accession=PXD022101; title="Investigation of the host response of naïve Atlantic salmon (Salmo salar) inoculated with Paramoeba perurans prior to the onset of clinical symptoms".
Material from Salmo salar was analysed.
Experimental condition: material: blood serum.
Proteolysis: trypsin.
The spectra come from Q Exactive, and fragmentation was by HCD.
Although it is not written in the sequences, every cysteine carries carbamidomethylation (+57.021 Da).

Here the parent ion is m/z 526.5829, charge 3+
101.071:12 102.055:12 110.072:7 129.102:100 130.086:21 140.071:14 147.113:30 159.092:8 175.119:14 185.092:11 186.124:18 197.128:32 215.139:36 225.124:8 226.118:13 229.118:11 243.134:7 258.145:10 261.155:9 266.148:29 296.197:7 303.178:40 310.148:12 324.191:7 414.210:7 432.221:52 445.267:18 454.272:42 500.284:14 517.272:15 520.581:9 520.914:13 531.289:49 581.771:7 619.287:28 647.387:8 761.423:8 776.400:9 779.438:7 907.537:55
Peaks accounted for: [(147.113, "y1"), (619.287, "y5"), (310.148, "y5++"), (581.771, "y9++"), (129.102, "y1-H2O"), (130.086, "y1-NH3"), (258.145, "y2-NH3"), (102.055, "a1"), (520.581, "prec-H2O+++"), (520.914, "prec-NH3+++"), (101.071, "immonium Q"), (159.092, "immonium W")]
Match: ETGKWNDKPCSQK
Confidence: fair, 80%
Next best: anything else (speculative, 20%)
Precursor neutral mass: 1576.727 Da